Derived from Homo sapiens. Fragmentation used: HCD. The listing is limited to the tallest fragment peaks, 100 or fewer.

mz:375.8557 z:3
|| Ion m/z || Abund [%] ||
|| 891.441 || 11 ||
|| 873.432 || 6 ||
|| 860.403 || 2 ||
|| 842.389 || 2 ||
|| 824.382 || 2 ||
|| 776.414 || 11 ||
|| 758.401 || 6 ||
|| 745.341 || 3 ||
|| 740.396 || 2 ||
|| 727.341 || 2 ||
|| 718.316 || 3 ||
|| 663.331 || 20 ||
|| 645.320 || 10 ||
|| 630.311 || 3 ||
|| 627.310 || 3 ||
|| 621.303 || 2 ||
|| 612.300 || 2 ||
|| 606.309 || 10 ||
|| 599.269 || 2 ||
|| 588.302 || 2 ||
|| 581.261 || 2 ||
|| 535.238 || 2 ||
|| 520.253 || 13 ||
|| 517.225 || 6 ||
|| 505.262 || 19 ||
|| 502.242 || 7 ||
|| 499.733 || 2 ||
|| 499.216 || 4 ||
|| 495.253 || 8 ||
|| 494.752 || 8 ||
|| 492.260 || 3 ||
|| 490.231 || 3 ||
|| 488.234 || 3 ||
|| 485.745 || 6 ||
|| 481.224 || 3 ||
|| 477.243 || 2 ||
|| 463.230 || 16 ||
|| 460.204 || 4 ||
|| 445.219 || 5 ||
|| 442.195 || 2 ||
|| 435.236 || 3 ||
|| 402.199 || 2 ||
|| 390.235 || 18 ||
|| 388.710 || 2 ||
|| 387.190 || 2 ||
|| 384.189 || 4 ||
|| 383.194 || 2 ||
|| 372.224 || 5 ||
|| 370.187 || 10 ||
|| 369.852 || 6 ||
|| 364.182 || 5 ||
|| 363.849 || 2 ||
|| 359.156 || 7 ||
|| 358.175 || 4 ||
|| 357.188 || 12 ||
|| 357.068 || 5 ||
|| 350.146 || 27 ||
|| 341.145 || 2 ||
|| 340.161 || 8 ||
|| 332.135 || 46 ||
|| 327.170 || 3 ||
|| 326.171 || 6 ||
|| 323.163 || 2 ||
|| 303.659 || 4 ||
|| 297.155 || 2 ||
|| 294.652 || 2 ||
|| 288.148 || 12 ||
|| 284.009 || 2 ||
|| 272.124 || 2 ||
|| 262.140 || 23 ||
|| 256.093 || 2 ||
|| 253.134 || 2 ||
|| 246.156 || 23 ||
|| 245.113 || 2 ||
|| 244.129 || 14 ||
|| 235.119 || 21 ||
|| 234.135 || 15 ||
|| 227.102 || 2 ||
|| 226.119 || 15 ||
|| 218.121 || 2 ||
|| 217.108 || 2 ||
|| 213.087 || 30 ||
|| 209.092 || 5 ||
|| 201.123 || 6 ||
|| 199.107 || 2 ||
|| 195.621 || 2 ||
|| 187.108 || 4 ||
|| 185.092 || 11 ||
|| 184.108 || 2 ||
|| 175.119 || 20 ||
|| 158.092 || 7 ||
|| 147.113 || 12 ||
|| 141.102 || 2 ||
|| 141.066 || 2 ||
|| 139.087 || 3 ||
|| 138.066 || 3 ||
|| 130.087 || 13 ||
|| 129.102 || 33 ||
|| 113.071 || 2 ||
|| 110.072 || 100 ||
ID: HPDLGTDKDK (prob. 99%)
Mods: none; Theoretical neutral mass: 1124.5462 Da; Source protein: L-lactate dehydrogenase A chain (LDHA, P00338)
Annotated peaks:
- 110.072: Imm-H
- 332.135: b3-H2O
- 129.102: y1-H2O
- 213.087: int(PD)
- 350.146: b3
- 262.140: y2
- 235.119: b2
- 663.331: y6
- 505.262: y4
- 390.235: y3
- 463.230: b4
- 244.129: y2-H2O
- 520.253: b5
- 130.087: y1-NH3
- 147.113: y1
- 185.092: int(PD-CO)
- 891.441: y8
- 776.414: y7
- 645.320: y6-H2O
- 606.309: y5
- 495.253: y9²⁺ 13C
- 494.752: y9²⁺
- 359.156: int(DKD)
- 502.242: b5-H2O
- 873.432: y8-H2O
- 485.745: y9-H2O²⁺
- 369.852: precursor-H2O³⁺
- 758.401: y7-H2O
- 326.171: int(PDL)
- 372.224: y3-H2O
- 445.219: b4-H2O
- 460.204: int(TDKD)
- 187.108: y3-NH3²⁺
- 303.659: y5²⁺
- 481.224: b9-H2O²⁺
- 492.260: a5
- 718.316: b7-H2O
- 490.231: b9²⁺
- 488.234: y4-NH3
- 435.236: a4
- 245.113: y2-NH3
- 294.652: y5-H2O²⁺
- 217.108: b2-H2O
- 195.621: y3²⁺
- 588.302: y5-H2O
- 383.194: int(PDLG)
- 388.710: y7²⁺
- 387.190: int(DLGT)
- 402.199: int(GTDK)
- 323.163: y6-H2O²⁺
- 253.134: y4²⁺
- 621.303: b6
- 599.269: int(PDLGTD)